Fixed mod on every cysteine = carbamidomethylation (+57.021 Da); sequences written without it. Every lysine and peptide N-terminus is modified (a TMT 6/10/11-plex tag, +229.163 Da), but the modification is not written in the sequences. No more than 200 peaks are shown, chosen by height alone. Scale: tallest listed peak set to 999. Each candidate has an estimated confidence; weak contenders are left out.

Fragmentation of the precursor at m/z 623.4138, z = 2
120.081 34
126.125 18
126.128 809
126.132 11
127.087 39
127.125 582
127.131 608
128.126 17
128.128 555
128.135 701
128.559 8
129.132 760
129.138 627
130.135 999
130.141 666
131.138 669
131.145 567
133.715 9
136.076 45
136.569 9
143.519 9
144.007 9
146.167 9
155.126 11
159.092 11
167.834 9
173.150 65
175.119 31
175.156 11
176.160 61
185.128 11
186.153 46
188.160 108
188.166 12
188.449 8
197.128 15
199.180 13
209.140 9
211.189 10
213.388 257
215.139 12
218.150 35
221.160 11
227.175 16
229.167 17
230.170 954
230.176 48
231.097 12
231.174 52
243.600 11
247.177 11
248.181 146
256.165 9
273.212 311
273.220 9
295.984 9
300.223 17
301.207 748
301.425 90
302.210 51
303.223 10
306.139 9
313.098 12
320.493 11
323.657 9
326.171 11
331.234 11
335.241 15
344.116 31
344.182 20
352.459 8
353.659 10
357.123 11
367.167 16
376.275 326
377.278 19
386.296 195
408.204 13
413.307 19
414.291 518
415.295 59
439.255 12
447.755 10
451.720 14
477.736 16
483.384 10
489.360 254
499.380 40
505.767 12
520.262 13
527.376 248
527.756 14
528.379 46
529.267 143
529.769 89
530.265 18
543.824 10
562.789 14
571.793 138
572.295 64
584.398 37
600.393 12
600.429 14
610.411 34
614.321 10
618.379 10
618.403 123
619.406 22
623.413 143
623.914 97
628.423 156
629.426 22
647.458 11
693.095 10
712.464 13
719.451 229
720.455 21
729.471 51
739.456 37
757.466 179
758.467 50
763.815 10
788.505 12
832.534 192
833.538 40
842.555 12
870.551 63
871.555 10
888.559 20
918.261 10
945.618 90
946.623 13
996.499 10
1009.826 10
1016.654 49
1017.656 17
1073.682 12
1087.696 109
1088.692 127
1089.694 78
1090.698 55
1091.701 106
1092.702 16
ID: AILTELK
Estimated probability: 99%
Mods: only the fixed ones; Monoisotopic mass: 1244.8110 Da; Precursor error: +1.7 ppm; Intensity explained: 83%; Cleavages seen: 6 of 6; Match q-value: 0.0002; Source protein: Protein WWC2 (Wwc2, Q6NXJ0); Position in protein: 220-226; Species: Mus musculus; Observed mass: 1244.813 Da; Order not fixed by the main ion series: none
Ions assigned: 376.275 (y1), 489.360 (y2), 618.403 (y3), 719.451 (y4), 832.534 (y5), 945.618 (y6), 301.207 (b1), 414.291 (b2), 527.376 (b3), 628.423 (b4), 757.466 (b5), 870.551 (b6), 600.393 (y3-H2O), 610.411 (b4-H2O), 739.456 (b5-H2O), 273.212 (a1), 386.296 (a2), 499.380 (a3), 600.429 (a4), 729.471 (a5), 842.555 (a6), 623.413 (prec^2), 197.128 (internal LT-H2O), 199.180 (internal IL-CO), 215.139 (internal LT), 227.175 (internal IL), 231.097 (internal TE), 326.171 (internal LTE-H2O), 344.182 (internal LTE), 230.170 (whole tag), 126.125 (reporter), 126.128 (reporter), 126.132 (reporter), 127.125 (reporter), 127.131 (reporter), 128.126 (reporter), 128.128 (reporter), 128.135 (reporter), 129.132 (reporter), 129.138 (reporter), 130.135 (reporter), 130.141 (reporter), 131.138 (reporter), 131.145 (reporter), 231.174 (whole tag iso1), 302.210 (b1 iso1), 377.278 (y1 iso1), 415.295 (b2 iso1), 528.379 (b3 iso1), 619.406 (y3 iso1), 623.914 (prec^2 iso1), 629.426 (b4 iso1), 720.455 (y4 iso1), 758.467 (b5 iso1), 833.538 (y5 iso1), 871.555 (b6 iso1), 946.623 (y6 iso1)

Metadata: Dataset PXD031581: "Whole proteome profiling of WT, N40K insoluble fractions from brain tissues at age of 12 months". The material is from Mus musculus. Sample details: run type: fraction series; material: hippocampus; time: 12 months of age; extract: RIPA-insoluble fraction (8 M urea, 2% SDS); tmt mix: wild type and N40K transgenic; fraction: 25. Digestion of the proteins employed trypsin. Fragmentation by HCD; spectra measured on Q Exactive HF.